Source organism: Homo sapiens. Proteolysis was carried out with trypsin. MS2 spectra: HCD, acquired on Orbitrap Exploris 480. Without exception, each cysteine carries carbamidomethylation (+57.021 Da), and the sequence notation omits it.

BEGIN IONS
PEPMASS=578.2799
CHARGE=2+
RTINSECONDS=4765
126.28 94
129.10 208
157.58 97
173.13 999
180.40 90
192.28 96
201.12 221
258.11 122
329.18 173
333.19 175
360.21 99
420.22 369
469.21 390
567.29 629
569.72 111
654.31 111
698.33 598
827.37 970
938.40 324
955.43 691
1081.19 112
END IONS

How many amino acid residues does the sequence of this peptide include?
The peptide is 10 residues long.

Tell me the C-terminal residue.
It is arginine (R).

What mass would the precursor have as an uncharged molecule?
That works out to 1154.545 Da: (m/z − 1.00728) × 2.

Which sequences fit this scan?
SLQEMFSGTR
Match confidence: 99%

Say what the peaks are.
173.13 a2
201.12 b2
258.11 int QE
329.18 b3
333.19 y3
420.22 y4
469.21 y8-18(2+)
567.29 y5
698.33 y6
827.37 y7
938.40 y8-17
955.43 y8